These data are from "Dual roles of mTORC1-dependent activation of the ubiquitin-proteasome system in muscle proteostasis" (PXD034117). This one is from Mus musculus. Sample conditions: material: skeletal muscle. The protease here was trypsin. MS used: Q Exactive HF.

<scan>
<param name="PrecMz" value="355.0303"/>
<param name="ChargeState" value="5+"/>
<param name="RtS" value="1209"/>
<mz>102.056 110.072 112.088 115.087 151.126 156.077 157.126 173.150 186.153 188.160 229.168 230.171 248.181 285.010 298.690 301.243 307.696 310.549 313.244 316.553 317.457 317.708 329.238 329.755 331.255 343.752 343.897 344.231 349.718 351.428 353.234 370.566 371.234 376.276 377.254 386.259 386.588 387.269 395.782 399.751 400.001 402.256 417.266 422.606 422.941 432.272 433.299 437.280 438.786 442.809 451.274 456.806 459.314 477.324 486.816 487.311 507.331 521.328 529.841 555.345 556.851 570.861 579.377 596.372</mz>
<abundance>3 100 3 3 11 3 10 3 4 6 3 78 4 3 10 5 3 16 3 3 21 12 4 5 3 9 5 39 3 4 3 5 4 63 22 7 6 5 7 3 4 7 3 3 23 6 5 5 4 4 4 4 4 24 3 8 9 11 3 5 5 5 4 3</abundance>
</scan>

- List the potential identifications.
  (+229.16)-VK(+229.16)SREVHTK(+229.16)
Posterior probability: 0.99

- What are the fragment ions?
  102.06 (immonium E), 110.07 (immonium H), 112.09 (immonium R-NH3), 230.17 (intact tag), 298.69 (y3-H2O²⁺), 301.24 (a1), 307.70 (y3²⁺), 310.55 (b4³⁺), 329.24 (b1), 343.75 (b2²⁺), 351.43 (prec-H2O⁵⁺), 376.28 (y1), 386.59 (b6³⁺), 387.27 (b3²⁺), 432.27 (b7³⁺), 456.81 (b4-NH3²⁺), 459.31 (y2-H2O), 477.32 (y2), 521.33 (b5-NH3²⁺), 529.84 (b5²⁺), 570.86 (b6-NH3²⁺), 579.38 (b6²⁺), 596.37 (y3-H2O)